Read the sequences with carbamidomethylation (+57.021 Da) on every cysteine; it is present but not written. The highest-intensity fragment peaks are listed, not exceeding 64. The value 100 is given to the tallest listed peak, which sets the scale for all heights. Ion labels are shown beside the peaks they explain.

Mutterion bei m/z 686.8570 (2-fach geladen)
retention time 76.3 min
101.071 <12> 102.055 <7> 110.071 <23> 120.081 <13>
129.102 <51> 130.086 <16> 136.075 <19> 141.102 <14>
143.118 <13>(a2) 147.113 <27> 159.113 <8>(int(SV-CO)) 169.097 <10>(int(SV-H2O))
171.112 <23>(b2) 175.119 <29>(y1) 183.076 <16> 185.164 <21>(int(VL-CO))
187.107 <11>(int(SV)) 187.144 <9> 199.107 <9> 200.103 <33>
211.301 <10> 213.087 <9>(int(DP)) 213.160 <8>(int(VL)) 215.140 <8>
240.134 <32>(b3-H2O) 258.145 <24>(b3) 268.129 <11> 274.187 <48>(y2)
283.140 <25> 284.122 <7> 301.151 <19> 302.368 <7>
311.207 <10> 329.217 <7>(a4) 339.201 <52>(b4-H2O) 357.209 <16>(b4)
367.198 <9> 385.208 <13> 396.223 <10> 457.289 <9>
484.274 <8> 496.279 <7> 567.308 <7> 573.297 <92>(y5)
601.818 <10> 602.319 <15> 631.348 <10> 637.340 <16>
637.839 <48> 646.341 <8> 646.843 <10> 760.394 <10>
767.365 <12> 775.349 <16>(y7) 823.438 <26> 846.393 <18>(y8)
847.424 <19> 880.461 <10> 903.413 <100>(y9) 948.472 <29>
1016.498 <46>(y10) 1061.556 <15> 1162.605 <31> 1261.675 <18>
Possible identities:
* GLSVLGASDPSDVR 99%
Bond coverage: 9 of 13
Protein's organism: Mus musculus
Precursor neutral mass: 1371.699 Da
Order not fixed by the main ion series: G1-L2, S8-D9, P10-D12

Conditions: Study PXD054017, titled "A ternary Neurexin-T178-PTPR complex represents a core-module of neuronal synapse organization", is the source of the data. The study's record names Mus musculus and Rattus norvegicus. Recorded for this sample: material: brain membrane fraction; treatment: none (input membranes); method: Q Exactive HF-X, HCD top25. Protein cleavage by trypsin. The peptide ions were fragmented by HCD.